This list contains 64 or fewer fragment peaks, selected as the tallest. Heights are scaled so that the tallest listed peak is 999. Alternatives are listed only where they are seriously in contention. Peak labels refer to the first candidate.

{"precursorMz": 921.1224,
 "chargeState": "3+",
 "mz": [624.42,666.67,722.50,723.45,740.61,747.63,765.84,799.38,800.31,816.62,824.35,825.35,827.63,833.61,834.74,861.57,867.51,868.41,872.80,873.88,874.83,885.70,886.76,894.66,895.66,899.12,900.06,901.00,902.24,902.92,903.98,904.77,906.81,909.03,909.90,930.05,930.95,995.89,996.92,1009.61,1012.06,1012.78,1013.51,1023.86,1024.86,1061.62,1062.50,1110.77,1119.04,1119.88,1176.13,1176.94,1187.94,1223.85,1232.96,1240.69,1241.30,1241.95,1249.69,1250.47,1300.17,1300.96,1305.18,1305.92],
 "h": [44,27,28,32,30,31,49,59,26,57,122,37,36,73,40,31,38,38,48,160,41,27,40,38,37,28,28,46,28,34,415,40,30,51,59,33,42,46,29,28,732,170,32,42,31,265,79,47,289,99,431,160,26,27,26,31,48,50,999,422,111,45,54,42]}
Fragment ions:
y5 666.67
y13++ 824.35
y14++ 873.88
y7 894.66
y9 1110.77
y18++ 1119.04
Peptide: YTFNDVYLVYELMDTDLHQIIR
Certainty: high, 90%
Mods: none; Precursor error: -0.6 ppm; Intensity explained: 11%; Backbone bonds with an ion: 6 of 21; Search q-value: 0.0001; Protein's organism: Selaginella moellendorffii; Precursor neutral mass: 2760.345 Da; Order not shown by the fragments: Y1-N4, D5-L8, Y10-M13, D14-T15, D16-L17, H18-R22

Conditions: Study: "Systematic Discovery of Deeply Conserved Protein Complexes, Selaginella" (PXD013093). Sample: Selaginella moellendorffii. Recorded for this sample: run type: fraction series; material: green tissue; extract: native protein extract, size exclusion chromatography; fraction: SEC fraction 26. Proteolysis: trypsin. Acquisition instrument: Orbitrap Fusion Lumos. MS2 resolution: low (0.5 m/z tolerance).